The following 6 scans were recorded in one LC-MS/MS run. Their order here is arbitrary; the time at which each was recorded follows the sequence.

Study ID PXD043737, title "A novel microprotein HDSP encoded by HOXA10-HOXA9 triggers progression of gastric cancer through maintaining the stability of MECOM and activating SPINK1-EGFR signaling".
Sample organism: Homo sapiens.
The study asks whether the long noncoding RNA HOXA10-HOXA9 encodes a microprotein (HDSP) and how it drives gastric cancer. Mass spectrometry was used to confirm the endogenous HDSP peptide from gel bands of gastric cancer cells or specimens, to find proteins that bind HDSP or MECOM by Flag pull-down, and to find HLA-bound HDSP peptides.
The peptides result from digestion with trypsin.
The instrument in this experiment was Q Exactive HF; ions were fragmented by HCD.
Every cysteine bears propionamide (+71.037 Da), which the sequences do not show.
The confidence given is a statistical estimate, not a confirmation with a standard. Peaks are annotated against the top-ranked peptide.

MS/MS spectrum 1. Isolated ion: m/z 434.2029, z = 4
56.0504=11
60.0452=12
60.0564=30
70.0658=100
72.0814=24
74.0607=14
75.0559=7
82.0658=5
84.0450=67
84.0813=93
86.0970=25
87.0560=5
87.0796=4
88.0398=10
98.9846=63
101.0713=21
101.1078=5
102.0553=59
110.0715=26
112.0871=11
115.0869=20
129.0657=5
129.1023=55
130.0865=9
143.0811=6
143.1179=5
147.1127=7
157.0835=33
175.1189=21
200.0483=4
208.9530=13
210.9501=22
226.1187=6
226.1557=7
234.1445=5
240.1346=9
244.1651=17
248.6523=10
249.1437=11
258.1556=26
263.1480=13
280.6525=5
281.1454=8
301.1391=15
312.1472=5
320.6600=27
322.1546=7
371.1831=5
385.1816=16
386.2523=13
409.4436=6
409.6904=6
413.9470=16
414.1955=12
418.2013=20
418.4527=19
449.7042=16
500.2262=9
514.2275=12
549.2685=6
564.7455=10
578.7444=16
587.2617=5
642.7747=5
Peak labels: 175.1189 (y1) | 322.1546 (y2) | 263.1480 (b4++) | 320.6600 (b5++) | 385.1816 (b6++) | 449.7042 (b7++) | 514.2275 (b8++) | 578.7444 (b9++) | 642.7747 (b10++) | 258.1556 (y2-CH4SO) | 386.2523 (y3-CH4SO) | 281.1454 (y4-NH3++) | 409.6904 (y6-H2O++) | 312.1472 (b5-NH3++) | 418.2013 (parent-CH4SO++++) | 70.0658 (imm P) | 84.0450 (imm E-H2O) | 84.0813 (imm K-NH3) | 88.0398 (imm D) | 101.0713 (imm Q) | 101.1078 (imm K) | 102.0553 (imm E) | 112.0871 (imm R-NH3) | 418.4527 (parent-CH4SO++++ M+1)
Proposed sequence: RPRDDEEEEQKM[Oxidation]R
Reliability: 0.99
Next best: none in contention
Elution time: 6.5 minutes

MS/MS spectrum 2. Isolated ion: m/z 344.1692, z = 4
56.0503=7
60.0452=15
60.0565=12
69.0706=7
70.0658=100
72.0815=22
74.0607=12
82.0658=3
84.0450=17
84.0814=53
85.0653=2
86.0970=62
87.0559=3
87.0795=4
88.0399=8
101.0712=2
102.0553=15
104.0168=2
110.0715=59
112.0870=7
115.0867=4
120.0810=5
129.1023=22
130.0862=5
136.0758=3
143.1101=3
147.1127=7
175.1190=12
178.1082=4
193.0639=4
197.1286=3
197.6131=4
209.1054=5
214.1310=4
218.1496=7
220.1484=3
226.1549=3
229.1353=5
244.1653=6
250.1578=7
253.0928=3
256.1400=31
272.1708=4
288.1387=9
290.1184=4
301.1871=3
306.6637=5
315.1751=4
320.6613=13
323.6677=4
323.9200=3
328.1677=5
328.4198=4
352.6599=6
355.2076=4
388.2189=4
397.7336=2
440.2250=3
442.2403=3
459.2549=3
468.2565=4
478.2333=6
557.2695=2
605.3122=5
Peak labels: 147.1127 (y1) | 74.0607 (y1++) | 218.1496 (y2) | 355.2076 (y3) | 178.1082 (y3++) | 557.2695 (y5) | 288.1387 (b4++) | 352.6599 (b5++) | 129.1023 (y1-H2O) | 130.0862 (y1-NH3) | 442.2403 (b3-H2O) | 328.1677 (parent-CH4SO++++) | 60.0452 (imm S) | 84.0450 (imm E-H2O) | 84.0814 (imm K-NH3) | 86.0970 (imm L/I) | 88.0399 (imm D) | 102.0553 (imm E) | 110.0715 (imm H) | 112.0870 (imm R-NH3) | 328.4198 (parent-CH4SO++++ M+1)
Proposed sequence: RRM[Oxidation]DEISDHAK
Reliability: 0.99
Next best: none in contention
Elution time: 7.0 minutes

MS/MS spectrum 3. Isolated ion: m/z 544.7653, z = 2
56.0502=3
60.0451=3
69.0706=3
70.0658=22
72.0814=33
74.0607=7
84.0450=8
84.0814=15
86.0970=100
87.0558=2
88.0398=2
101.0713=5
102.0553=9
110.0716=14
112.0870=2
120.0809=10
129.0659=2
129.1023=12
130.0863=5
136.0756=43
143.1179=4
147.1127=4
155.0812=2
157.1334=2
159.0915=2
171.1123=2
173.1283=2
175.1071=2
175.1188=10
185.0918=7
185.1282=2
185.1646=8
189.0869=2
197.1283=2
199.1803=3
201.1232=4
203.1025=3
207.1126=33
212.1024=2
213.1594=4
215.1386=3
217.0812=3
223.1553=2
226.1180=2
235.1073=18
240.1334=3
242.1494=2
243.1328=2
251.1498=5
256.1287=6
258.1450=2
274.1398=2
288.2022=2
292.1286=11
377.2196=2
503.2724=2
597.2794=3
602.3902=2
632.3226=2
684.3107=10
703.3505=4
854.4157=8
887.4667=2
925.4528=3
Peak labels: 175.1188 (y1) | 597.2794 (y4) | 684.3107 (y5) | 854.4157 (y7) | 925.4528 (y8) | 235.1073 (b2) | 292.1286 (b3) | 207.1126 (a2) | 101.0713 (internal AG-CO) | 129.0659 (internal AG) | 143.1179 (internal GL-CO) | 171.1123 (internal GL) | 173.1283 (internal LS-CO) | 189.0869 (internal ST) | 201.1232 (internal LS) | 240.1334 (internal GLS-H2O) | 242.1494 (internal AGL) | 258.1450 (internal GLS) | 60.0451 (imm S) | 74.0607 (imm T) | 86.0970 (imm L/I) | 112.0870 (imm R-NH3) | 120.0809 (imm F) | 136.0756 (imm Y)
Proposed sequence: YAGLSTCFR
Reliability: 0.99
Next best: none in contention
Elution time: 27.6 minutes

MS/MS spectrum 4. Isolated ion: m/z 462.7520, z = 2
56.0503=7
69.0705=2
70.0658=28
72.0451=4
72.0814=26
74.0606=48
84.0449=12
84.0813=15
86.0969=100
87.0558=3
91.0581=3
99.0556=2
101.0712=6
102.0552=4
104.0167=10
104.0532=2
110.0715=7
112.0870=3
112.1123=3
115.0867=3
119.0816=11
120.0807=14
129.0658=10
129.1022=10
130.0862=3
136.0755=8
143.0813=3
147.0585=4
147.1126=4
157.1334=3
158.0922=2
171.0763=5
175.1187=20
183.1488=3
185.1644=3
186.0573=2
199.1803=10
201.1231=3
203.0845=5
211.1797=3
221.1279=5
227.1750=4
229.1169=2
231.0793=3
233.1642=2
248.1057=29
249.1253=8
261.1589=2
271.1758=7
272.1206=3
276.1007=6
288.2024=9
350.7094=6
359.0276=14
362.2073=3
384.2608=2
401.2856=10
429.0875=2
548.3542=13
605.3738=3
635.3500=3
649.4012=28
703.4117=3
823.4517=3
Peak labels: 175.1187 (y1) | 288.2024 (y2) | 401.2856 (y3) | 548.3542 (y4) | 649.4012 (y5) | 823.4517 (y6) | 276.1007 (b2) | 158.0922 (y1-NH3) | 271.1758 (y2-NH3) | 384.2608 (y3-NH3) | 74.0606 (a1) | 248.1057 (a2) | 199.1803 (internal IL-CO) | 221.1279 (internal TF-CO) | 227.1750 (internal IL) | 233.1642 (internal FI-CO) | 249.1253 (internal TF) | 261.1589 (internal FI) | 362.2073 (internal TFI) | 86.0969 (imm L/I) | 112.0870 (imm R-NH3) | 120.0807 (imm F)
Proposed sequence: TCTFILR
Reliability: 0.99
Next best: none in contention
Elution time: 28.2 minutes

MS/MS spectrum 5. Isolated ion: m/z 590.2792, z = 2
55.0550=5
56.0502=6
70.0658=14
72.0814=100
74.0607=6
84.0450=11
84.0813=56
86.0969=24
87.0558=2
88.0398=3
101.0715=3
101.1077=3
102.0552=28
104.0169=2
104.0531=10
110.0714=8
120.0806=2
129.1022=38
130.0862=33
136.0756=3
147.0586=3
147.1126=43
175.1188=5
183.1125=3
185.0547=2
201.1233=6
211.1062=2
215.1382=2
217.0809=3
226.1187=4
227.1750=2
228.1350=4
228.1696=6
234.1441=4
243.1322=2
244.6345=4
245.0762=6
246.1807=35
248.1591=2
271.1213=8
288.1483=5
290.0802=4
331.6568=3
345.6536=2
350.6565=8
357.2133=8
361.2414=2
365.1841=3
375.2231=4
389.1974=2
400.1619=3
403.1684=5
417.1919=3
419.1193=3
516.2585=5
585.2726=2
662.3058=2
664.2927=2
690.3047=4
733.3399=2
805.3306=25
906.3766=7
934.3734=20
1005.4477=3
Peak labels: 147.1126 (y1) | 246.1807 (y2) | 375.2231 (y3) | 664.2927 (y5) | 288.1483 (b2) | 417.1919 (b3) | 516.2585 (b4) | 690.3047 (b5) | 345.6536 (b5++) | 805.3306 (b6) | 403.1684 (b6++) | 934.3734 (b7) | 129.1022 (y1-H2O) | 130.0862 (y1-NH3) | 228.1696 (y2-H2O) | 357.2133 (y3-H2O) | 271.1213 (b2-NH3) | 400.1619 (b3-NH3) | 389.1974 (a3) | 662.3058 (a5) | 906.3766 (a7) | 217.0809 (internal DE-CO) | 245.0762 (internal DE) | 290.0802 (internal CD) | 419.1193 (internal CDE) | 72.0814 (imm V) | 84.0450 (imm E-H2O) | 84.0813 (imm K-NH3) | 88.0398 (imm D) | 101.1077 (imm K) | 102.0552 (imm E) | 104.0531 (imm M)
Proposed sequence: MREVCDEVK
Reliability: 0.99
Next best: none in contention
Elution time: 12.2 minutes

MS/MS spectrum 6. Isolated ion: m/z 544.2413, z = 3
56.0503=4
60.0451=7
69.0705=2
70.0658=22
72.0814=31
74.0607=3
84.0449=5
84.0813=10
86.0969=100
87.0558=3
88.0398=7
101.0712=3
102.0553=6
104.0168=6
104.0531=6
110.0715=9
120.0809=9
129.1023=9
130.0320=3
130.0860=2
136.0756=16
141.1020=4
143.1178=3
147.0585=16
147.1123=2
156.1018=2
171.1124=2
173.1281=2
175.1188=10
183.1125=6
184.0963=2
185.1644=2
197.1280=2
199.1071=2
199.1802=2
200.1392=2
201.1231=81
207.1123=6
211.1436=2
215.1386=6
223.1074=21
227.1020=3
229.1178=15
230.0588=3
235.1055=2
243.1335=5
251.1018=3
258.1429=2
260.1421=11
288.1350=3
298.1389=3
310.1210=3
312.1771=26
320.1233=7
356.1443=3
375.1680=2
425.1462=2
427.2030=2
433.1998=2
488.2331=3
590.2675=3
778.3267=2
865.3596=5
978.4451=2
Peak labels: 175.1188 (y1) | 312.1771 (y2) | 427.2030 (y3) | 590.2675 (y4) | 778.3267 (y6) | 865.3596 (y7) | 978.4451 (y8) | 229.1178 (b2) | 298.1389 (b3-H2O) | 88.0398 (a1) | 201.1231 (a2) | 223.1074 (internal SY-CO) | 251.1018 (internal SY) | 258.1429 (internal LSG) | 260.1421 (internal CL-CO) | 288.1350 (internal CL) | 375.1680 (internal CLS) | 425.1462 (internal SYC) | 60.0451 (imm S) | 86.0969 (imm L/I) | 104.0531 (imm M) | 110.0715 (imm H) | 136.0756 (imm Y)
Proposed sequence: DLSYCLSGMYDHR
Reliability: 0.99
Next best: none in contention
Elution time: 34.4 minutes